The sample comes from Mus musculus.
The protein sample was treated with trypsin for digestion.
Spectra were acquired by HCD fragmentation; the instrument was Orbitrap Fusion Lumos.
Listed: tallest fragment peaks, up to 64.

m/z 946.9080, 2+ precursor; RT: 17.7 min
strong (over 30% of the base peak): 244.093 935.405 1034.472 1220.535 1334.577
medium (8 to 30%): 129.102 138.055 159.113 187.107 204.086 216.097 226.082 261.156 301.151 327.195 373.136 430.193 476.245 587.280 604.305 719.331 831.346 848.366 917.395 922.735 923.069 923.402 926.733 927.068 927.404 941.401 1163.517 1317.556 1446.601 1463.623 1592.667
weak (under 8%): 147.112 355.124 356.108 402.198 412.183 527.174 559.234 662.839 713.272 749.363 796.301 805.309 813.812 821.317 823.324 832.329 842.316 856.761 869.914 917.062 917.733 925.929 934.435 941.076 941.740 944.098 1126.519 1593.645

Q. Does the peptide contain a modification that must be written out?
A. No, there is none to report.

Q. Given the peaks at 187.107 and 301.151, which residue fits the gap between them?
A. The two peaks differ by 114.044; this matches asparagine (N), residue mass 114.043.

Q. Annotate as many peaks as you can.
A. 147.112 (y(1) +K), 261.156 (y(2) +N), 476.245 (y(4) +SQ), 604.305 (y(5) +Q), 719.331 (y(6) +D), 848.366 (y(7) +E), 935.405 (y(8) +S), 1034.472 (y(9) +V), 1163.517 (y(10) +E), 1220.535 (y(11) +G), 1334.577 (y(12) +N), 1463.623 (y(13) +E), 1592.667 (y(14) +E), 187.107 (b(2) +SV), 301.151 (b(3) +N), 430.193 (b(4) +E), 559.234 (b(5) +E), 129.102 (y(1)-H2O), 587.280 (y(5)-NH3), 831.346 (y(7)-NH3), 917.395 (y(8)-H2O), 1317.556 (y(12)-NH3), 1446.601 (y(13)-NH3), 412.183 (b(4)-H2O), 713.272 (b(7)-NH3), 842.316 (b(8)-NH3), 159.113 (a(2)), 402.198 (a(4)), 216.097 (internal-QS), 226.082 (internal-NE-H2O), 244.093 (internal-NE), 355.124 (internal-NEE-H2O), 373.136 (internal-NEE)

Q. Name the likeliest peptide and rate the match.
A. SVNEENGEVSEDQSQNK
Probability correct: 0.99

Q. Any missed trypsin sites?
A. None were missed.